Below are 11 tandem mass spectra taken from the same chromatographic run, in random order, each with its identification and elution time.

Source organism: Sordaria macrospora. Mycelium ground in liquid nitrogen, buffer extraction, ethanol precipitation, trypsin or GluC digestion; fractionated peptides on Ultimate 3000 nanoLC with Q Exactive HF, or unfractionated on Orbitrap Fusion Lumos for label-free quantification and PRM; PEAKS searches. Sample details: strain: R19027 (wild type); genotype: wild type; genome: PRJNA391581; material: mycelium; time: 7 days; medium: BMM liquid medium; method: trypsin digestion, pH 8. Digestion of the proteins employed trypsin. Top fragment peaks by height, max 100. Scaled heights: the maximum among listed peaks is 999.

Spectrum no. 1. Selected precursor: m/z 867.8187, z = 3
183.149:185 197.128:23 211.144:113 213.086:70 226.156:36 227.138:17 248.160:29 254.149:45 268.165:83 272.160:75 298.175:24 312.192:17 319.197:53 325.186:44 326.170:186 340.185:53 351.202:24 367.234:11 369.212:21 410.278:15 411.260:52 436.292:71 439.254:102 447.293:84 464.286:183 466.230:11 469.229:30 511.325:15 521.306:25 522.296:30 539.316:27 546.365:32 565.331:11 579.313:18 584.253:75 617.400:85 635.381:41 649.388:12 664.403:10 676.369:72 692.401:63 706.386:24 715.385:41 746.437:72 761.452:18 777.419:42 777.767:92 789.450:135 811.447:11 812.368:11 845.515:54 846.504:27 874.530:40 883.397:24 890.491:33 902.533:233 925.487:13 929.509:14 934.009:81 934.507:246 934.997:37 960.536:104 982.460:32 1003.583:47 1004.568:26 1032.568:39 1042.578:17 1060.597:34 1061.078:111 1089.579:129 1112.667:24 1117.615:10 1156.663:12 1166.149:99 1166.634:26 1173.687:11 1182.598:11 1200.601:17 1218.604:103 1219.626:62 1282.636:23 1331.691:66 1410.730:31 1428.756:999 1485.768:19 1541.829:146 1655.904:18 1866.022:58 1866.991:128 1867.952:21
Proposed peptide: GITPLGPVPDILPLEEDVEAVKATK (confidence 0.99)
Fragment matches: 183.15 (int. PL-CO), 197.13 (int. PV), 211.14 (int. PL), 213.09 (int. PD), 248.16 (y2), 254.15 (b3-H2O), 268.17 (int. PLG), 272.16 (b3), 312.19 (int. ITP), 319.20 (y3), 326.17 (int. PDI), 340.19 (int. PLE), 351.20 (b4-H2O), 367.23 (int. LGPV), 369.21 (b4), 439.25 (int. PDIL), 447.29 (y4), 464.29 (b5-H2O), 469.23 (int. PLEE), 511.33 (a6), 521.31 (b6-H2O), 539.32 (b6), 546.37 (y5), 584.25 (int. PLEED), 617.40 (y6), 649.39 (int. PDILPL), 746.44 (y7), 845.52 (y8), 925.49 (y17-NH3(2+)), 929.51 (b10-H2O), 934.01 (y17(2+)), 960.54 (y9), 1042.58 (b11-H2O), 1060.60 (b11), 1089.58 (y10), 1173.69 (b12), 1200.60 (y11-H2O), 1218.60 (y11), 1331.69 (y12), 1410.73 (y13-H2O), 1428.76 (y13), 1541.83 (y14), 1866.99 (y17)
RT (min): 91.4

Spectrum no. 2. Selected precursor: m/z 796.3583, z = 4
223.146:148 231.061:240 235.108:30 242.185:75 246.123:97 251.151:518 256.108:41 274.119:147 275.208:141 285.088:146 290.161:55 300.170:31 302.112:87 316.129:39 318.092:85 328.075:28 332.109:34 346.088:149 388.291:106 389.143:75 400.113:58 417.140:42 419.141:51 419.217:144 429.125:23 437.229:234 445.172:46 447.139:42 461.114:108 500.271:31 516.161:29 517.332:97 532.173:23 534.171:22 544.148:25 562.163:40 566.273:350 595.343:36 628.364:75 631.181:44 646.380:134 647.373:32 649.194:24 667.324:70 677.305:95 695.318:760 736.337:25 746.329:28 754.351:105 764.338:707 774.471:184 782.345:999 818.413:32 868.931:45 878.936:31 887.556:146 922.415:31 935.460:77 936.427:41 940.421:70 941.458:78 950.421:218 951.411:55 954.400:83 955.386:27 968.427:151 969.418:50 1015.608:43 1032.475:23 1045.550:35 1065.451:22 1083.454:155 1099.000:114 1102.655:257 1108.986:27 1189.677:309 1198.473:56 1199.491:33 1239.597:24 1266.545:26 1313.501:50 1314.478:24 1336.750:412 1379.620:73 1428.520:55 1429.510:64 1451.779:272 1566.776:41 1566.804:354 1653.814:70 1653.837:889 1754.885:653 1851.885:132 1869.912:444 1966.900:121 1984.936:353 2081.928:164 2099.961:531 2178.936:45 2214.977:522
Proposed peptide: HLWEESWDDDDTSDDFSSQLKEELKK (confidence 0.99)
Fragment matches: 231.06 (int. DD), 235.11 (int. FS), 242.19 (int. LK), 246.12 (int. SW-CO), 251.15 (b2), 256.11 (int. SW-H2O), 274.12 (int. SW), 275.21 (y2), 300.17 (int. LW), 302.11 (int. WD), 316.13 (int. WE), 318.09 (int. SDD), 332.11 (int. DDT), 346.09 (int. DDD), 388.29 (y3), 389.14 (int. SWD), 417.14 (int. WDD), 419.14 (int. DDTS), 419.22 (b3-H2O), 437.23 (b3), 445.17 (int. WEE), 447.14 (int. DDDT), 461.11 (int. DDDD), 500.27 (int. LKEE), 517.33 (y4), 566.27 (b4), 595.34 (y10(2+)), 628.36 (y5-H2O), 646.38 (y5), 667.32 (a5), 677.31 (b5-H2O), 695.32 (b5), 754.35 (a6), 764.34 (b6-H2O), 774.47 (y6), 782.35 (b6), 818.41 (y14-H2O(2+)), 868.93 (y15-H2O(2+)), 887.56 (y7), 935.46 (y16(2+)), 950.42 (b7-H2O), 968.43 (b7), 1015.61 (y8), 1065.45 (b8-H2O), 1083.45 (b8), 1099.00 (y19-H2O(2+)), 1102.66 (y9), 1189.68 (y10), 1198.47 (b9), 1313.50 (b10), 1336.75 (y11), 1428.52 (b11), 1451.78 (y12), 1566.80 (y13), 1653.84 (y14), 1754.89 (y15), 1851.89 (y16-H2O), 1869.91 (y16), 1984.94 (y17), 2081.93 (y18-H2O), 2099.96 (y18), 2214.98 (y19)
RT (min): 60.8

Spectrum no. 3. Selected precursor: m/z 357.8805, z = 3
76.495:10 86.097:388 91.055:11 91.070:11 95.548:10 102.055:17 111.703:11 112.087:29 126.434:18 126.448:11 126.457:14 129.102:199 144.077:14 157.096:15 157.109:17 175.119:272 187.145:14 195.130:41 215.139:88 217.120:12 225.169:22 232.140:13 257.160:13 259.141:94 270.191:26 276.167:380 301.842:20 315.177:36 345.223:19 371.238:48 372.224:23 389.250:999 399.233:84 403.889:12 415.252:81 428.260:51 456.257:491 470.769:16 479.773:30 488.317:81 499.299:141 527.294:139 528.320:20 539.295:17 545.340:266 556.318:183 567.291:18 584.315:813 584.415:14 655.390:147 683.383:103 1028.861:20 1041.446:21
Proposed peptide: RLEGAGVITR (confidence 0.99)
Fragment matches: 86.10 (L/I immonium), 102.06 (E immonium), 112.09 (R-NH3 immonium), 129.10 (int. GV-CO), 157.10 (int. GV), 157.11 (y1-H2O), 175.12 (y1), 187.15 (int. IT-CO), 195.13 (y3(2+)), 215.14 (int. IT), 259.14 (y2-NH3), 270.19 (b2), 276.17 (y2), 371.24 (a3), 372.22 (y3-NH3), 389.25 (y3), 399.23 (b3), 428.26 (a4), 456.26 (b4), 488.32 (y4), 499.30 (a5), 527.29 (b5), 545.34 (y5), 556.32 (a6), 567.29 (b6-NH3), 584.32 (b6), 655.39 (y7-H2O), 683.38 (b7)
RT (min): 13.6

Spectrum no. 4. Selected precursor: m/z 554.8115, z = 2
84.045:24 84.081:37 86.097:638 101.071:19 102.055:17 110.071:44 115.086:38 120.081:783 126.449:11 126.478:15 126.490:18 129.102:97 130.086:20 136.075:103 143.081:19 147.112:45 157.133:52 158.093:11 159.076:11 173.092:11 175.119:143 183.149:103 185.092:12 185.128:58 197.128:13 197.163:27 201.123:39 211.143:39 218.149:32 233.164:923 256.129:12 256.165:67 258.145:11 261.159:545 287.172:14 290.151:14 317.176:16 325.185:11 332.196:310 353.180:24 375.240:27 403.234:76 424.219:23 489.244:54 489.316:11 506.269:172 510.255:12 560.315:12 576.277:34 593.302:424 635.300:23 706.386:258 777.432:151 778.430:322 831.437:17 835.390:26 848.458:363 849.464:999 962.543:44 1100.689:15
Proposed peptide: FLAAISPAYR (confidence 0.99)
Fragment matches: 86.10 (L/I immonium), 115.09 (int. AA-CO), 120.08 (F immonium), 136.08 (Y immonium), 143.08 (int. AA), 157.13 (int. LA-CO), 158.09 (y1-NH3), 175.12 (y1), 185.09 (int. SP), 185.13 (int. LA), 201.12 (int. IS), 233.16 (a2), 256.13 (int. SPA), 256.17 (int. LAA), 261.16 (b2), 332.20 (b3), 375.24 (a4), 403.23 (b4), 489.24 (y4-NH3), 506.27 (y4), 576.28 (y5-NH3), 593.30 (y5), 706.39 (y6), 777.43 (y7), 831.44 (y8-NH3), 848.46 (y8)
RT (min): 49.5

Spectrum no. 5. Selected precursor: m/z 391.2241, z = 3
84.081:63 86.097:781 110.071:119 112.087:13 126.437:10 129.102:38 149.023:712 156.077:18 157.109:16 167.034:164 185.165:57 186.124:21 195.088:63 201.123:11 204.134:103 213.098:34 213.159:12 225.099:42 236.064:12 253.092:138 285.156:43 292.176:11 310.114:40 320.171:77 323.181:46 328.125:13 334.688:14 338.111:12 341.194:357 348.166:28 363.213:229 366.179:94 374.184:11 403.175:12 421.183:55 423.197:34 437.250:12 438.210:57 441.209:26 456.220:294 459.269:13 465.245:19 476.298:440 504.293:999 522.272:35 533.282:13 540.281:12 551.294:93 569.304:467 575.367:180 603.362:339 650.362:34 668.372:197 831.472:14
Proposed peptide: RYAIVIDHGK (confidence 0.99)
Fragment matches: 84.08 (K-NH3 immonium), 86.10 (L/I immonium), 110.07 (H immonium), 112.09 (R-NH3 immonium), 129.10 (y1-H2O), 185.17 (int. IV-CO), 186.12 (y2-H2O), 195.09 (int. HG), 204.13 (y2), 213.16 (int. IV), 225.10 (int. DH-CO), 253.09 (int. DH), 285.16 (y5(2+)), 292.18 (a2), 310.11 (int. DHG), 320.17 (b2), 323.18 (y3-H2O), 334.69 (y6(2+)), 341.19 (y3), 363.21 (a3), 366.18 (int. IDH), 374.18 (b3-NH3), 423.20 (int. IDHG), 438.21 (y4-H2O), 456.22 (y4), 465.25 (int. VIDH), 476.30 (a4), 504.29 (b4), 551.29 (y5-H2O), 569.30 (y5), 575.37 (a5), 603.36 (b5), 650.36 (y6-H2O), 668.37 (y6), 831.47 (b7)
RT (min): 11.9

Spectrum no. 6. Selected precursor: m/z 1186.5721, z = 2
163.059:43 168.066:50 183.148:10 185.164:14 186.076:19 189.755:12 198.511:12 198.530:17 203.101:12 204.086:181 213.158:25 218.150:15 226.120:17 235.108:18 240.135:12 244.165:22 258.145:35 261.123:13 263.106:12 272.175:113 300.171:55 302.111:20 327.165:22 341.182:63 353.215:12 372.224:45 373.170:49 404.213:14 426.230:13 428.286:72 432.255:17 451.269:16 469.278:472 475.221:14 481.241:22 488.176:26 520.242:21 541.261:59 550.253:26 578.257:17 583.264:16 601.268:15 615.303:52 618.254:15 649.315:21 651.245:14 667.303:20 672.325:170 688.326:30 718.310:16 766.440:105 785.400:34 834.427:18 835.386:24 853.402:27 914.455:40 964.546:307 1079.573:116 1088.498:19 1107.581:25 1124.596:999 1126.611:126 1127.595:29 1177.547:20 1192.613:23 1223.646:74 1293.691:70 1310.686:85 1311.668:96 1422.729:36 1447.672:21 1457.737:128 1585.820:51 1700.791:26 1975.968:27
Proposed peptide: WIWDADYETLDPTPSLPPQK (confidence 0.99)
Fragment matches: 258.15 (y2-NH3), 272.18 (a2), 300.17 (b2), 372.22 (y3), 451.27 (y4-H2O), 469.28 (y4), 488.18 (int. WDAD), 583.26 (b4-H2O), 601.27 (b4), 672.33 (b5), 766.44 (y7), 964.55 (y9), 1079.57 (y10), 1177.55 (prec-H2O(2+)), 1293.69 (y12), 1422.73 (y13), 1585.82 (y14)
RT (min): 88.4

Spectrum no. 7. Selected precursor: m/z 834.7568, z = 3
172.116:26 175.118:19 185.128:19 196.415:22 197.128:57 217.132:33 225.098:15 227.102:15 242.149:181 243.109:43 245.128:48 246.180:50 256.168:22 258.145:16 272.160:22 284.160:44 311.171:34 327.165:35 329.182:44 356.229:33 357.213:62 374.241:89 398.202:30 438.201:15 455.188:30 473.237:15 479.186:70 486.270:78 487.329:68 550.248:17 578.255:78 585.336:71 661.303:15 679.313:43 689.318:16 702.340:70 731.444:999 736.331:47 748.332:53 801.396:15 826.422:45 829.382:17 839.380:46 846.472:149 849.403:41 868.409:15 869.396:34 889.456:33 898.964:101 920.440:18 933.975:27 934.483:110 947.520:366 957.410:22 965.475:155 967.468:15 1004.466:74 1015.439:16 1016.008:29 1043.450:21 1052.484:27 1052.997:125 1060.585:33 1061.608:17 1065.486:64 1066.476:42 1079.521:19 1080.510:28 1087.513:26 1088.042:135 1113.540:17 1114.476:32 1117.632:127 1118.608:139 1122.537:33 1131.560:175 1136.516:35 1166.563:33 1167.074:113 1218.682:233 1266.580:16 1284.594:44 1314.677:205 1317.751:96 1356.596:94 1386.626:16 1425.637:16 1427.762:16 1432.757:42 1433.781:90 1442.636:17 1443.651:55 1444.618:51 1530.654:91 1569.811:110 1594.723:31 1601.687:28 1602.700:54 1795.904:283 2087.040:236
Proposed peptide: GLASSGYAPEHDVTGITDPFLQVK (confidence 0.99)
Fragment matches: 185.13 (int. LA), 217.13 (int. PF-CO), 227.10 (int. PE), 242.15 (b3), 245.13 (int. PF), 246.18 (y2), 258.15 (int. VTG), 272.16 (int. LAS), 311.17 (b4-H2O), 329.18 (b4), 356.23 (y3-H2O), 357.21 (y3-NH3), 374.24 (y3), 398.20 (b5-H2O), 473.24 (b6), 479.19 (int. PEHD), 486.27 (int. PFLQ), 487.33 (y4), 578.26 (int. PEHDV), 585.34 (int. PFLQV), 689.32 (b8-H2O), 731.44 (y6), 846.47 (y7), 889.46 (y16-H2O(2+)), 933.98 (y17(2+)), 947.52 (y8), 1052.48 (b11-H2O), 1060.59 (y9), 1117.63 (y10), 1122.54 (y21-NH3(2+)), 1166.56 (y22(2+)), 1218.68 (y11), 1266.58 (b13-H2O), 1284.59 (b13), 1317.75 (y12), 1432.76 (y13), 1442.64 (b15), 1569.81 (y14), 1795.90 (y16), 2087.04 (y19)
RT (min): 67.3

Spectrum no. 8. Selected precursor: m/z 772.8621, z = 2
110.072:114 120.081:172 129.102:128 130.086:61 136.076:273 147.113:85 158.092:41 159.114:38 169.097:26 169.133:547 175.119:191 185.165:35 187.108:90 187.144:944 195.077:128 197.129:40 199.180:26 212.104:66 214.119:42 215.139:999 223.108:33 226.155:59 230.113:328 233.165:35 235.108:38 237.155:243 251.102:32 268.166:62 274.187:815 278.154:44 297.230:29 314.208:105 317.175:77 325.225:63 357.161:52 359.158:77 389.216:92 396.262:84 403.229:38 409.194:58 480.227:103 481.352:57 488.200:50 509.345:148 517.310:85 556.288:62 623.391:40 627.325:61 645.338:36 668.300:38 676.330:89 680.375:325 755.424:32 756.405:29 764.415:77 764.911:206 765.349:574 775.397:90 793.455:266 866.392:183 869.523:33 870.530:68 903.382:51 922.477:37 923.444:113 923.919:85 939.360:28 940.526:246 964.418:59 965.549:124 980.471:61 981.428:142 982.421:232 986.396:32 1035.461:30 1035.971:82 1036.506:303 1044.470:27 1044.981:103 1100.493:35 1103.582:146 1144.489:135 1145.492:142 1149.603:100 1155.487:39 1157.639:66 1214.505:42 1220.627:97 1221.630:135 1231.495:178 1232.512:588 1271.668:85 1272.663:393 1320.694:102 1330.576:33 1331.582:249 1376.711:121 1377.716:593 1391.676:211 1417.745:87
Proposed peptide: TLVSYDTPGMAMMK (confidence 0.99)
Fragment matches: 129.10 (y1-H2O), 130.09 (y1-NH3), 136.08 (Y immonium), 147.11 (y1), 187.14 (a2), 197.13 (b2-H2O), 215.14 (b2), 278.15 (y2), 314.21 (b3), 357.16 (int. PGMA), 409.19 (y3), 480.23 (y4), 488.20 (int. PGMAM), 668.30 (y6), 765.35 (y7), 866.39 (y8), 981.43 (y9), 1144.49 (y10), 1145.49 (y10 M+1), 1214.51 (y11-NH3), 1231.50 (y11), 1330.58 (y12)
Another precursor seems to contribute: TQELSDDHC[Carbamidomethyl]QYFIYQTLR (3+), giving 175.12 (y1), 230.11 (b2), 359.16 (b3), 517.31 (y4), 680.38 (y5), 793.46 (y6), 940.53 (y7), 1103.58 (y8), 1391.68 (y10)
RT (min): 57.1

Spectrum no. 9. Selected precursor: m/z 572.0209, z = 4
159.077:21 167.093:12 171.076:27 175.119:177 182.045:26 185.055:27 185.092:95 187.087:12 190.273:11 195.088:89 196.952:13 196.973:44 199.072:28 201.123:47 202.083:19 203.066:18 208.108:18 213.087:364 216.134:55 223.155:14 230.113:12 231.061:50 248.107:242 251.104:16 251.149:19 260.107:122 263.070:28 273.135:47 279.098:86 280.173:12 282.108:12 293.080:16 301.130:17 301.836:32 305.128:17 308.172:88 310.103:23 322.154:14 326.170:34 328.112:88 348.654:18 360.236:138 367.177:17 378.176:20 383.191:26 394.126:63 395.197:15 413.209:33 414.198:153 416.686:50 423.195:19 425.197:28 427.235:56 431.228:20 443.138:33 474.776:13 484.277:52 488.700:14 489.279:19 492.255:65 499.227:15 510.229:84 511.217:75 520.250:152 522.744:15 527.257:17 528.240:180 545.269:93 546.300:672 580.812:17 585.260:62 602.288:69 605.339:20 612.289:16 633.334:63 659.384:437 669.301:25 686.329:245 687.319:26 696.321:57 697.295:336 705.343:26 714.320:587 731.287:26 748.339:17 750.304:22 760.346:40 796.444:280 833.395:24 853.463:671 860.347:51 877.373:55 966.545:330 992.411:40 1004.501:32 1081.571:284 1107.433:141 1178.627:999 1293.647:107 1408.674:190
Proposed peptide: [Gln->pyro-Glu]-QSSKNWYDDPDIGHIGEGKR (confidence 0.99)
Fragment matches: 167.09 (int. GH-CO), 171.08 (a2), 175.12 (y1), 182.05 (b2-NH3), 185.09 (int. DP-CO), 195.09 (int. GH), 199.07 (b2), 203.07 (int. DD-CO), 213.09 (int. DP), 216.13 (int. SK), 223.16 (int. HI-CO), 231.06 (int. DD), 251.10 (int. YD-CO), 251.15 (int. HI), 273.14 (int. NW-CO), 279.10 (int. YD), 301.13 (int. NW), 308.17 (int. IGH), 326.17 (int. PDI), 328.11 (int. DDP), 348.65 (b6-H2O(2+)), 360.24 (y3), 383.19 (int. PDIG), 394.13 (int. YDD), 414.20 (b4), 427.24 (y8(2+)), 443.14 (int. DDPD), 474.78 (y9-H2O(2+)), 489.28 (y4), 510.23 (b5-H2O), 511.22 (b5-NH3), 520.25 (int. PDIGH), 528.24 (b5), 546.30 (y5), 580.81 (y11-H2O(2+)), 633.33 (int. PDIGHI), 659.38 (y6), 686.33 (a6), 697.30 (b6-NH3), 714.32 (b6), 796.44 (y7), 853.46 (y8), 860.35 (b7-NH3), 877.37 (b7), 966.55 (y9), 992.41 (b8), 1081.57 (y10), 1107.43 (b9), 1178.63 (y11), 1293.65 (y12), 1408.67 (y13)
RT (min): 40.1

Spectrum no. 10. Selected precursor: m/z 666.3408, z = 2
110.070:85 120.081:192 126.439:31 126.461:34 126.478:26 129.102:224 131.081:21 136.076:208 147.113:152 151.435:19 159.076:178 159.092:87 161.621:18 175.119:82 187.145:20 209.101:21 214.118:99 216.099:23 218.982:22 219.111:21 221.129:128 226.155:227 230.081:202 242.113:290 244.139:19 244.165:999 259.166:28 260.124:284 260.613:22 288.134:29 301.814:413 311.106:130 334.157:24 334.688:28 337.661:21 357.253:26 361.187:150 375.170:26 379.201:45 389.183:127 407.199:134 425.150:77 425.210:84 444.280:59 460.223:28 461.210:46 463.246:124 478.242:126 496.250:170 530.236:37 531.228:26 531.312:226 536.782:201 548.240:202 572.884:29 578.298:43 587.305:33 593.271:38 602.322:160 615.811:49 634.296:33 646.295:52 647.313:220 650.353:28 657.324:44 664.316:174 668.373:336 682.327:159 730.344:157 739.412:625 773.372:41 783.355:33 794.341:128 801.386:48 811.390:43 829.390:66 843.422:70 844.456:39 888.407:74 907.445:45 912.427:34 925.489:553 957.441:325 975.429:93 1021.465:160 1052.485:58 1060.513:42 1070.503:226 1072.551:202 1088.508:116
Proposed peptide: TGTFWAHSSLPK (confidence 0.99)
Fragment matches: 110.07 (H immonium), 120.08 (F immonium), 129.10 (y1-H2O), 131.08 (a2), 147.11 (y1), 159.08 (b2), 159.09 (W immonium), 209.10 (int. AH), 226.16 (y2-H2O), 242.11 (b3-H2O), 244.17 (y2), 260.12 (b3), 334.16 (int. FW), 334.69 (y6(2+)), 357.25 (y3), 389.18 (b4-H2O), 407.20 (b4), 444.28 (y4), 463.25 (y8(2+)), 531.31 (y5), 536.78 (y9(2+)), 578.30 (y10-H2O(2+)), 587.31 (y10(2+)), 593.27 (b5), 615.81 (y11(2+)), 646.30 (b6-H2O), 650.35 (y6-H2O), 657.32 (prec-H2O(2+)), 664.32 (b6), 668.37 (y6), 739.41 (y7), 783.36 (b7-H2O), 888.41 (b8), 925.49 (y8), 975.43 (b9), 1060.51 (a10), 1070.50 (b10-H2O), 1072.55 (y9), 1088.51 (b10)
Another precursor seems to contribute: YM[Oxidation]NLM[Oxidation]VSGGGDR (2+), giving 175.12 (y1), 311.11 (b2), 425.15 (b3), 461.21 (y5), 548.24 (y6), 647.31 (y7), 794.34 (y8), 1021.47 (y10)
RT (min): 33.2

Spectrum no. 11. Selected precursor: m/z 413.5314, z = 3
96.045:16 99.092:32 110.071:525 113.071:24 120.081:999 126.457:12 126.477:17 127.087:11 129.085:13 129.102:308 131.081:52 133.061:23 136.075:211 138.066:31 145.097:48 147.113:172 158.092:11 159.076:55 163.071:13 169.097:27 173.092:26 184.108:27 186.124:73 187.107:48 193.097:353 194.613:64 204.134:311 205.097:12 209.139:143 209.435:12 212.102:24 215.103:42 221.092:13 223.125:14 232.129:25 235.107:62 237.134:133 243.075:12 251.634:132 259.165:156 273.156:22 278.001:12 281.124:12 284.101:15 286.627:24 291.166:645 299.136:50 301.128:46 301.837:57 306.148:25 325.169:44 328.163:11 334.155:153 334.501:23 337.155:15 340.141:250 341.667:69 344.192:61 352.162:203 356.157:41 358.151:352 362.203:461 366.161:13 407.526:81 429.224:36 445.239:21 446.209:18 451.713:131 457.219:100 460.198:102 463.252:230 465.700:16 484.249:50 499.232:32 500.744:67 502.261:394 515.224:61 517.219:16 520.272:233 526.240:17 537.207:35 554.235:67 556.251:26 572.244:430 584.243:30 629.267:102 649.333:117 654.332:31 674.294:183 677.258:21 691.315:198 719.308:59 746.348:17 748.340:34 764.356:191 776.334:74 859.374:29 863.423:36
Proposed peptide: GYHVDFGTASGK (confidence 0.99)
Fragment matches: 110.07 (H immonium), 120.08 (F immonium), 129.10 (y1-H2O), 131.08 (int. GT-CO), 136.08 (Y immonium), 147.11 (y1), 159.08 (int. GT), 173.09 (y4-NH3(2+)), 186.12 (y2-H2O), 187.11 (y2-NH3), 193.10 (a2), 204.13 (y2), 205.10 (int. FG), 209.14 (int. HV-CO), 215.10 (int. VD), 221.09 (b2), 223.13 (y5-H2O(2+)), 232.13 (y5(2+)), 237.13 (int. HV), 251.63 (y6-H2O(2+)), 273.16 (y3-H2O), 286.63 (b5(2+)), 291.17 (y3), 301.13 (int. YH), 325.17 (y7-H2O(2+)), 340.14 (b3-H2O), 344.19 (y4-H2O), 352.16 (int. HVD), 358.15 (b3), 362.20 (y4), 407.53 (prec-H2O(3+)), 429.22 (a4), 445.24 (y5-H2O), 457.22 (b4), 463.25 (y5), 499.23 (int. HVDF), 500.74 (y10-H2O(2+)), 502.26 (y6-H2O), 515.22 (int. YHVD), 520.27 (y6), 554.24 (b5-H2O), 572.24 (b5), 649.33 (y7-H2O), 691.32 (a6), 719.31 (b6), 748.34 (a7), 764.36 (y8-H2O), 776.33 (b7), 859.37 (b8-H2O), 863.42 (y9-H2O)
RT (min): 22.4